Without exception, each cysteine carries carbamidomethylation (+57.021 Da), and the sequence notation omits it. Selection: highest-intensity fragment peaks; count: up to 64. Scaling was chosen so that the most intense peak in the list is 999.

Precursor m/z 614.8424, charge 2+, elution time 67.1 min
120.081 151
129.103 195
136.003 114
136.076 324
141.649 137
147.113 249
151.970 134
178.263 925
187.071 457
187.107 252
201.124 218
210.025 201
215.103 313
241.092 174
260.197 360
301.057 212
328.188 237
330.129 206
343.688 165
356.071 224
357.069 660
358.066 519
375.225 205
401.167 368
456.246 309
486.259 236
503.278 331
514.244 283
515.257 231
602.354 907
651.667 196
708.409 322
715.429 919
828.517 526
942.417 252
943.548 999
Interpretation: ADVDLIVQDLK
ID confidence: firm, 99%
Alternatives: none found
PTMs: none | Molecular formula: C54H93N13O19 | Theoretical neutral mass: 1227.6711 Da | Intensity explained: 59% | Bonds covered: 9 of 10 | Taxon: Mus musculus | Observed mass: 1227.670 Da | Residues whose order the peaks leave open: A1-D2
Ion assignments: 129.103 -> y1-H2O+ | 147.113 -> y1+ | 187.071 -> b2+ | 187.107 -> DV-CO internal | 215.103 -> DV internal | 260.197 -> y2+ | 328.188 -> VDL internal | 330.129 -> DVD internal | 375.225 -> y3+ | 401.167 -> b4+ | 456.246 -> IVQD internal | 486.259 -> y4-NH3+ | 503.278 -> y4+ | 514.244 -> b5+ | 602.354 -> y5+ | 715.429 -> y6+ | 828.517 -> y7+ | 943.548 -> y8+

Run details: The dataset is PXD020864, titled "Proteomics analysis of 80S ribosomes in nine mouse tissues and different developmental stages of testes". Derived from Mus musculus. Sample conditions: material: liver; time: adult; extract: 80S ribosome (monosome) proteins. Digestion enzyme: trypsin. Data were collected with HCD fragmentation on Orbitrap Fusion Lumos.